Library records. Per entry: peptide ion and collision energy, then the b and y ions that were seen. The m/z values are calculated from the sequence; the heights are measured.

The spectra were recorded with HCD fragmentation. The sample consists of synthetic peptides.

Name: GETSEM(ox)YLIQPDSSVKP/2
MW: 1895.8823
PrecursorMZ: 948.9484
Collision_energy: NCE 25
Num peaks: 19
187.071 22 b_2
244.166 265 y_2
288.119 32 b_3
430.266 59 y_4
517.298 83 y_5
651.229 79 b_6
729.378 999 y_7
814.292 112 b_7
857.436 445 y_8
927.376 220 b_8
970.520 412 y_9
1040.460 330 b_9
1083.604 283 y_10
1168.519 296 b_10
1246.668 172 y_11
1393.703 107 y_12
1522.746 27 y_13
1609.778 27 y_14
1653.731 53 b_15

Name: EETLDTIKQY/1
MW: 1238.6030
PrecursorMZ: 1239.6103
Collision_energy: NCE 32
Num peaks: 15
259.092 144 b_2
310.140 252 y_2
360.140 426 b_3
438.235 999 y_3
473.224 150 b_4
551.319 134 y_4
588.251 271 b_5
652.366 117 y_5
689.299 494 b_6
767.393 104 y_6
802.383 155 b_7
880.477 38 y_7
930.478 42 b_8
981.525 51 y_8
1058.536 487 b_9

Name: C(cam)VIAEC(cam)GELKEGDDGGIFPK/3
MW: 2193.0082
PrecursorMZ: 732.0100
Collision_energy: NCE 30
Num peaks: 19
147.113 266 y_1
244.166 896 y_2
260.106 274 b_2
373.190 374 b_3
391.234 257 y_3
444.228 71 b_4
581.791 59 y_11++
618.361 159 y_6
638.333 111 y_12++
731.365 145 y_14++
733.388 211 y_7
811.380 281 y_15++
875.901 323 y_16++
905.436 244 y_9
911.420 999 y_17++
967.962 182 y_18++
1034.479 321 y_10
1162.574 126 y_11
1275.658 96 y_12

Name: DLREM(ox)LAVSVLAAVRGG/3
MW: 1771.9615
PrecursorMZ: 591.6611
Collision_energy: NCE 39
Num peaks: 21
133.061 28 y_2
229.118 88 b_2
289.162 60 y_3
331.152 85 b_5++
387.694 125 b_6++
388.230 185 y_4
423.213 178 b_7++
459.267 462 y_5
516.263 72 b_9++
530.305 999 y_6
643.389 798 y_7
661.297 217 b_5
742.457 119 y_8
774.381 265 b_6
829.475 382 y_16++
829.489 382 y_9
845.419 282 b_7
928.557 148 y_10
944.487 72 b_8
1031.519 116 b_9
1130.587 154 b_10

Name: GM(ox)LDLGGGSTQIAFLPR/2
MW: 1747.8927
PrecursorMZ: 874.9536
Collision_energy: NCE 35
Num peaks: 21
175.119 92 y_1
205.064 626 b_2
272.172 447 y_2
318.148 139 b_3
385.256 244 y_3
433.175 251 b_4
532.324 157 y_4
546.259 38 b_5
603.361 291 y_5
660.302 9 b_7
716.445 117 y_6
717.324 8 b_8
844.504 83 y_7
945.552 97 y_8
1032.584 99 y_9
1089.605 163 y_10
1146.627 327 y_11
1203.648 999 y_12
1316.732 280 y_13
1431.759 192 y_14
1544.843 57 y_15

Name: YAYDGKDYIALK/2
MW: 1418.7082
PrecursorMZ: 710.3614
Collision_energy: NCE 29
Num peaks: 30
147.113 386 y_1
235.108 633 b_2
260.197 287 y_2
331.234 256 y_3
398.171 75 b_3
425.755 6 y_7++
444.318 53 y_4
454.266 141 y_8++
488.706 11 b_8++
511.779 152 y_9++
513.198 106 b_4
545.248 21 b_9++
570.219 15 b_5
580.767 40 b_10++
593.311 999 y_10++
607.381 132 y_5
628.830 549 y_11++
637.309 7 b_11++
698.314 38 b_6
722.408 152 y_6
813.341 73 b_7
850.503 44 y_7
907.525 265 y_8
976.405 73 b_8
1022.552 307 y_9
1089.489 76 b_9
1160.526 146 b_10
1185.615 279 y_10
1256.652 48 y_11
1273.610 66 b_11

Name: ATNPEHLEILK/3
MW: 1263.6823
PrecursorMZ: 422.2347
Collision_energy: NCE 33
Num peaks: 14
147.113 699 y_1
173.092 327 b_2
260.197 413 y_2
308.207 28 y_5++
373.281 165 y_3
376.737 323 y_6++
441.258 56 y_7++
489.785 999 y_8++
502.324 244 y_4
546.806 117 y_9++
615.408 351 y_5
752.466 719 y_6
881.509 288 y_7
978.562 286 y_8

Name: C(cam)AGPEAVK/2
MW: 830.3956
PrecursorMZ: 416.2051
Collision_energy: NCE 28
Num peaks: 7
147.113 432 y_1
232.075 216 b_2
246.181 82 y_2
300.671 77 y_6++
543.314 91 y_5
600.335 999 y_6
671.372 251 y_7

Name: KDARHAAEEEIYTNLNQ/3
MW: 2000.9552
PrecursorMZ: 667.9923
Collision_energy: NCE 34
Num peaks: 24
147.076 571 y_1
244.129 70 b_2
261.119 271 y_2
304.667 9 b_5++
340.185 13 b_6++
374.203 21 y_3
375.704 46 b_7++
440.225 71 b_8++
471.267 26 b_4
504.746 182 b_9++
569.268 999 b_10++
608.326 41 b_5
625.810 690 b_11++
679.363 50 b_6
707.341 280 b_12++
750.401 61 b_7
752.357 14 y_6
757.865 134 b_13++
814.887 208 b_14++
871.429 62 b_15++
879.443 48 b_8
1008.486 57 b_9
1137.528 123 b_10
1250.612 61 b_11